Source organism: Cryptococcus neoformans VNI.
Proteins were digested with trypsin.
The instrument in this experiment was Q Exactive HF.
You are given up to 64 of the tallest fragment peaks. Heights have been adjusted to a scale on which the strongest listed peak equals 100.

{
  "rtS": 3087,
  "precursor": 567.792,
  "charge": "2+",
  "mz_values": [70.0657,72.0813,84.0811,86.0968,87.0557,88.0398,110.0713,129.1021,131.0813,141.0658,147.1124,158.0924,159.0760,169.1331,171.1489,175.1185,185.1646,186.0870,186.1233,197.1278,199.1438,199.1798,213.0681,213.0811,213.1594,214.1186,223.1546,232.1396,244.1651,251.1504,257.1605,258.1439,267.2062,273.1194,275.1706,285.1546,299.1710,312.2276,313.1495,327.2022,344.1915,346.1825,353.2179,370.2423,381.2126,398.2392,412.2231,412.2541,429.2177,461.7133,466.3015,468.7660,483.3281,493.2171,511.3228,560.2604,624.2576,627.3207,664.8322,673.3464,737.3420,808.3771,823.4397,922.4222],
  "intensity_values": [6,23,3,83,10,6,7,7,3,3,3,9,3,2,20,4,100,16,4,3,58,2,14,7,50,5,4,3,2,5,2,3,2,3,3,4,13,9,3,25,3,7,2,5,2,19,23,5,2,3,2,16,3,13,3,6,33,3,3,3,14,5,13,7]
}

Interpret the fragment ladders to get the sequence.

With m/z 567.792 and charge 2+, the precursor has a neutral mass of 1133.569 Da.

With water plus a proton (19.018) as the starting point, the y ladder from the C-terminus reads:
y1 175.1185: +156.1007 = R
y2 232.1396: +57.0211 = G
y3 346.1825: +114.0429 = N
y4 493.2171: +147.0346 = M(+15.99)
y5 624.2576: +131.0405 = M
y6 737.3420: +113.0844 = L/I
y7 808.3771: +71.0351 = A
y8 922.4222: +114.0451 = N
What remains between the final y ion and the whole peptide (MH+)? 212.15 = maybe L/I + V; order not shown

b series (read from the N-terminus; start 1.007, a proton):
b2 213.1594: +212.1521 = maybe L/I + V; order not shown
b3 327.2022: +114.0428 = N
b4 398.2392: +71.0370 = A
b5 511.3228: +113.0836 = L/I

Putting the steps together: <212.1521>NALMM(ox)NGR. This is not a full sequence. L stands for leucine or isoleucine, which have the same mass.

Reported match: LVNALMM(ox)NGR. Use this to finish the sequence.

- LV: calculated 212.152, observed 212.1521
Whole peptide: calculated 1133.569 Da, measured 1133.569.

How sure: 0.98
Identified fragments: 175.12 = y1+, 232.14 = y2+, 346.18 = y3+, 493.22 = y4+, 624.26 = y5+, 737.34 = y6+, 808.38 = y7+, 922.42 = y8+, 461.71 = y8++, 213.16 = b2+, 327.20 = b3+, 398.24 = b4+, 511.32 = b5+, 158.09 = y1-NH3+, 429.22 = y4-CH4SO+, 560.26 = y5-CH4SO+, 673.35 = y6-CH4SO+, 381.21 = b4-NH3+, 185.16 = a2+, 370.24 = a4+, 483.33 = a5+, 186.09 = internal NA, 186.12 = internal VN-CO, 214.12 = internal VN, 285.15 = internal VNA, 299.17 = internal NAL, 72.08 = Imm-V, 86.10 = Imm-L/I, 87.06 = Imm-N